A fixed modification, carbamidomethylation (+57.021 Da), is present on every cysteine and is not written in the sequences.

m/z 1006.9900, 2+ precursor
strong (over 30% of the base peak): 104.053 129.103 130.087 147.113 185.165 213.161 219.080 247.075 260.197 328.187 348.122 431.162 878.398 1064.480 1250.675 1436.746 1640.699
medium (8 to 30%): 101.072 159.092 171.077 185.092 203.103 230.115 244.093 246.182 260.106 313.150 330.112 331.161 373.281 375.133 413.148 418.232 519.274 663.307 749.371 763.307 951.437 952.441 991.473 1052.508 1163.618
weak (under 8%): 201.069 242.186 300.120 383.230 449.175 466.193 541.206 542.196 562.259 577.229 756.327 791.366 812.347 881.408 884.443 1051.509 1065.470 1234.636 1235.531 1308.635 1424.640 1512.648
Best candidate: MDTTQWSQTRFEEIIK
Reliability: confident
Close rivals: nothing close
Elemental formula: C88H137N23O29S; Monoisotopic mass: 2011.9673 Da; Precursor error: -0.9 ppm; Bond coverage: 9 of 15; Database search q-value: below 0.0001; Taxon: Neurospora crassa; Order taken from the database: M1-D2, S7-E12
What each peak is:
147.11 y1
247.08 b2
260.20 y2
130.09 y1-NH3
129.10 y1-H2O
431.16 b4-H2O
348.12 b3
1640.70 b13
1436.75 y11
1250.68 y10
104.05 M immonium
219.08 a2
101.07 Q immonium
185.09 internal TT-H2O
230.12 internal TQ
373.28 y3
330.11 b3-H2O
203.10 internal TT
313.15 internal TTQ-H2O
159.09 W immonium
763.31 b6
331.16 internal TTQ
449.18 b4
562.26 internal RFEE
812.35 b13-NH3^2
242.19 y2-H2O
577.23 b5
756.33 b12^2

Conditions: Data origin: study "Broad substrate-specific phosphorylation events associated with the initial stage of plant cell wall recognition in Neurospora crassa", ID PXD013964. organism=Neurospora crassa. The sample: strain: FGSC 2489; genotype: wild type; medium: Vogel's salts, pre-grown on 2% sucrose; treatment: D-galacturonic acid + L-rhamnose; dose: 1 mM each; time: 2 minute. Proteolysis was carried out with trypsin. Mass spectrometer: Q Exactive.